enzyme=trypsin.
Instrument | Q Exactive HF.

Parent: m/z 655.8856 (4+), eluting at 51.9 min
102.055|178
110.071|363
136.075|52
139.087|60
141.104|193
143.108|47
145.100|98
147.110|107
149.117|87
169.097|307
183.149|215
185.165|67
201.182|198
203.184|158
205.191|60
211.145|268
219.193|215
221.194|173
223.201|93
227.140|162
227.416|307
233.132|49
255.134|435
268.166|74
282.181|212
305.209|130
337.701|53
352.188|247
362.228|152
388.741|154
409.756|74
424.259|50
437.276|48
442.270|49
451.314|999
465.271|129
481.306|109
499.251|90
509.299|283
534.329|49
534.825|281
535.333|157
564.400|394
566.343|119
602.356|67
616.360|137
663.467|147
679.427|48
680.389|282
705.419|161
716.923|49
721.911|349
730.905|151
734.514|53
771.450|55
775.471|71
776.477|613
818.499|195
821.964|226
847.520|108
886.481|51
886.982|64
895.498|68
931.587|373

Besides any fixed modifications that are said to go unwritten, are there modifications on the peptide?
Yes, it carries an iTRAQ 8-plex tag on the N-terminus and an iTRAQ 8-plex tag on K18.

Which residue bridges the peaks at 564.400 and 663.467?
Subtraction gives 99.067, which matches the residue mass of valine (V) (99.068).

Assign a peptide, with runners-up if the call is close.
(itraq8)-GFPVLLHYQTVTEPAVIK(itraq8)
Probability: 0.99

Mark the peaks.
451.31 y1 | 564.40 y2 | 931.59 b6 | 110.07 imm H | 721.91 b10-H2O^2 | 169.10 int PA | 509.30 b2 | 680.39 b9^2 | 534.83 b7^2 | 821.96 b12-H2O^2 | 818.50 b5 | 102.06 imm E | 705.42 b4 | 362.23 b1 | 730.91 b10^2 | 663.47 y3 | 616.36 b8^2 | 305.21 whole tag | 481.31 a2 | 268.17 int PAV | 895.50 b13^2 | 886.98 b13-NH3^2 | 771.45 b11-H2O^2 | 734.51 y4 | 136.08 imm Y | 886.48 b13-H2O^2

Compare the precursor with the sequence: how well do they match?
The m/z calculates to 655.8885, so the error is -4.4 ppm.

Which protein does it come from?
HBS1-like protein (HBS1L, A0A452E3M4), residues 599 to 616; the same sequence is also encoded elsewhere (other genes: 1).

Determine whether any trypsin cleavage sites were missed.
Missed sites: 0.

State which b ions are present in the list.
b1, b2, b4, b5, b6, b7, b8, b9, b10 and b13.